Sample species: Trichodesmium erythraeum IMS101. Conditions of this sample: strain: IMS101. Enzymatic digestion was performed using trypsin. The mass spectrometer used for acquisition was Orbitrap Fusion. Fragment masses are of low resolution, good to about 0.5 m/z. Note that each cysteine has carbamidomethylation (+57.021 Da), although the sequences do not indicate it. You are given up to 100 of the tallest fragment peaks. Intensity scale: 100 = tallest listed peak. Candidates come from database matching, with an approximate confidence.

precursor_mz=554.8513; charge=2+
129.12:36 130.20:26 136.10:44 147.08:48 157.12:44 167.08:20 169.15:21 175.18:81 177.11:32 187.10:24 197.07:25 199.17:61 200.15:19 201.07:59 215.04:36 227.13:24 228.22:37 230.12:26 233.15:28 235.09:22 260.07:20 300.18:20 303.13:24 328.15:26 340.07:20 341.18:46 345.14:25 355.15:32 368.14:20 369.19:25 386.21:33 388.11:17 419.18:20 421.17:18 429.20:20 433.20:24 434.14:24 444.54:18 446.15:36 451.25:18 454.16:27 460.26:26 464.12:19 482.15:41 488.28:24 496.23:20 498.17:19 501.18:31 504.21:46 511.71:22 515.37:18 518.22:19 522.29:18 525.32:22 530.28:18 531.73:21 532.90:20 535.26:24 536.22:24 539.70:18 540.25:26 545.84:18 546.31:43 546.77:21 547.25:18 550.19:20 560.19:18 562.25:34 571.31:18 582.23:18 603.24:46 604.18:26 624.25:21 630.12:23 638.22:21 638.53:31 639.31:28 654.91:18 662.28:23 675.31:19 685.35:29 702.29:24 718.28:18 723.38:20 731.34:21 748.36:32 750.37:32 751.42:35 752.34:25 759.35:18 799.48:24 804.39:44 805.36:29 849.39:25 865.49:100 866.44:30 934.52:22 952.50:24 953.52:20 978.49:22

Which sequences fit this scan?
1. LLNLIRPNR 0.99

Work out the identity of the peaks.
y1 at 175.18; y3 at 386.21; b2 at 227.13; b3 at 341.18; b4 at 454.16; b6 at 723.38; b8 at 934.52; y1-H2O at 157.12; y3-H2O at 368.14; y3-NH3 at 369.19; a2 at 199.17; parent-H2O(2+) at 545.84

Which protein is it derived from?
Uncharacterized protein (Tery_2468, Q111Z6), residues 149 to 157.

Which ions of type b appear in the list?
b2, b3, b4, b6 and b8.

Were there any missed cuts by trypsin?
Zero.